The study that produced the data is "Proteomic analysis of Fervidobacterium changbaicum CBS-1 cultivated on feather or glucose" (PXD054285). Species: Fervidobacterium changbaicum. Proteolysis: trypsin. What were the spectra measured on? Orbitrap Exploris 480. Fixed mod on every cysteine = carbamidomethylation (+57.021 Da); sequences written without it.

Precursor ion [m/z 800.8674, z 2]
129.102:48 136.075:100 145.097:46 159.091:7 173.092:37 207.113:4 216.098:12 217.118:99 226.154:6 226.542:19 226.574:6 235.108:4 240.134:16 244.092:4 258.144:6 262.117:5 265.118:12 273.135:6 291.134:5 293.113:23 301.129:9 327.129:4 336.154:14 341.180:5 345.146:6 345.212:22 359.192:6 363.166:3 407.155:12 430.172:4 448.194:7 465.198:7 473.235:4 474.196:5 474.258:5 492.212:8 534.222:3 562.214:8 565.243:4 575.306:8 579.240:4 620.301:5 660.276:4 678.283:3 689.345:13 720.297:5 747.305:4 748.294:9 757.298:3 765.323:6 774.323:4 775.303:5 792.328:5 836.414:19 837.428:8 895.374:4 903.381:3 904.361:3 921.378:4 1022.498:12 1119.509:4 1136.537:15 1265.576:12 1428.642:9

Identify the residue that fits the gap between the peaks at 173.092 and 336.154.
The spacing comes out at 163.062. That corresponds to tyrosine (Y), residue mass 163.063.

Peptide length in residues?
It contains 13 residues.

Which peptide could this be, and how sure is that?
* TAYENWFNTEKPT (99%)

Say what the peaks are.
136.08 is imm. Y; 145.10 is a2; 159.09 is imm. W; 173.09 is b2; 207.11 is int. AY-CO; 216.10 is int. NT; 217.12 is y2; 226.15 is int. KP; 235.11 is int. AY; 240.13 is int. EK-H2O; 244.09 is int. EN; 258.14 is int. EK; 262.12 is int. FN; 265.12 is int. YE-CO; 273.14 is int. NW-CO; 293.11 is int. YE; 301.13 is int. NW; 336.15 is b3; 341.18 is int. TEK-H2O; 345.21 is y3; 359.19 is int. TEK; 363.17 is int. FNT; 407.16 is int. YEN; 430.17 is int. ENW; 448.19 is int. NWF; 465.20 is b4; 473.24 is int. NTEK; 474.26 is y4; 492.21 is int. FNTE; 562.21 is b5-NH3; 575.31 is y5; 579.24 is b5; 689.35 is y6; 747.31 is b6-H2O; 748.29 is b6-NH3; 765.32 is b6; 836.41 is y7; 1022.50 is y8; 1119.51 is y9-NH3; 1136.54 is y9; 1265.58 is y10; 1428.64 is y11

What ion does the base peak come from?
m/z 136.075 corresponds to imm. Y, i.e. the immonium ion of tyrosine.

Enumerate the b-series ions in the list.
b2, b3, b4, b5 and b6.

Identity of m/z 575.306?
m/z 575.306 = y5; the last 5 residues (TEKPT), charge 1+.